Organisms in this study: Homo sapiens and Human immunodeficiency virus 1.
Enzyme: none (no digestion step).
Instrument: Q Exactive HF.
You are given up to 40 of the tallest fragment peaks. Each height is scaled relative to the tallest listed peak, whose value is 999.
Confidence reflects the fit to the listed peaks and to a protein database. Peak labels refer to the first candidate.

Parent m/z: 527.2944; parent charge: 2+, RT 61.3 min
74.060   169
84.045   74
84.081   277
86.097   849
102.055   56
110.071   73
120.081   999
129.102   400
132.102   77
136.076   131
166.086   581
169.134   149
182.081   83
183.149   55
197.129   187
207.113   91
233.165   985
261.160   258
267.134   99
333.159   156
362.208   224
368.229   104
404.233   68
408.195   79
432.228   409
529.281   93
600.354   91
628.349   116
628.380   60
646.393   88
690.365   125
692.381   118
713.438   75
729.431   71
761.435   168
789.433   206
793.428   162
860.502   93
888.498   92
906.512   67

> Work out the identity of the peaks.
y1	166.086
y3	362.208
y6	646.393
y7	793.428
y8	906.512
b2	261.160
b3	408.195
b6	692.381
b7	789.433
b8	888.498
y7-CH4SO	729.431
b6-CH4SO	628.380
a2	233.165
a7	761.435
a8	860.502
VP-CO internal	169.134
VP internal	197.129
M[Oxidation]GK internal	333.159
M[Oxidation]GKV internal	432.228
imm K-NH3	84.081
imm L/I	86.097
imm F	120.081

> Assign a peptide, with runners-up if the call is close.
FIM[Oxidation]GKVPVF [0.99]

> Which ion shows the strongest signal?
The annotation at m/z 120.081 is imm F, which stands for the immonium ion of phenylalanine.